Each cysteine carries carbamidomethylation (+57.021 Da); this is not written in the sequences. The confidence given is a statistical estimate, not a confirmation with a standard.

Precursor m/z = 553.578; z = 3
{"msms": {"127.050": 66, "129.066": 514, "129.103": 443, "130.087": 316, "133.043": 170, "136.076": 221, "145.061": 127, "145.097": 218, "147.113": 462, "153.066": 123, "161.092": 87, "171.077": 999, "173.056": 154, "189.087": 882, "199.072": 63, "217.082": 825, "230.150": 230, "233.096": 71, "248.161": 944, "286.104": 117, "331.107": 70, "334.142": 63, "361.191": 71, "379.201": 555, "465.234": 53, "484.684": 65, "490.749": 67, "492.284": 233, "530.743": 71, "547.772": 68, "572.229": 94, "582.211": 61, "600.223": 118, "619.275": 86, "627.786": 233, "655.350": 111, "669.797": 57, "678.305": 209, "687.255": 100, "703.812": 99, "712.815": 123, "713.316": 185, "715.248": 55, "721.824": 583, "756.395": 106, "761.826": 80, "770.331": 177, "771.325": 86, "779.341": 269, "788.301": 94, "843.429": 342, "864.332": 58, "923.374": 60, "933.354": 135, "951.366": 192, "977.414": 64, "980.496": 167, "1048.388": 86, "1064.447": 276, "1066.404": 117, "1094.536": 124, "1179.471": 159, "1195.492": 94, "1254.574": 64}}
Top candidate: TDSTCNHSTYIMTK
How sure: 99%
Monoisotopic mass: 1657.7076 Da | Observed mass: 1657.712 Da | Order taken from the database: none
Marked peaks: 248.16 is y2, 189.09 is a2, 217.08 is b2, 721.82 is y12 2+, 379.20 is y3, 147.11 is y1, 129.10 is y1-H2O, 843.43 is y7, 130.09 is y1-NH3, 779.34 is y13 2+, 492.28 is y4, 627.79 is y10 2+, 230.15 is y2-H2O, 136.08 is immonium Y, 678.31 is y11 2+, 713.32 is y12-NH3 2+, 770.33 is y13-H2O 2+, 133.04 is immonium C(cam), 980.50 is y8, 1094.54 is y9, 712.82 is y12-H2O 2+, 286.10 is b3-H2O, 655.35 is y5, 756.40 is y6, 619.28 is y10-NH3 2+, 361.19 is y3-H2O, 233.10 is int. MT, 547.77 is y9 2+, 490.75 is y8 2+, 1254.57 is y10, 199.07 is b2-H2O, 669.80 is y11-NH3 2+, 465.23 is int. STYI

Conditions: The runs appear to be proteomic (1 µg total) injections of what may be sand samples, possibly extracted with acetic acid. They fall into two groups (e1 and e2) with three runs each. Digest: trypsin. Tandem mass spectra were obtained by HCD.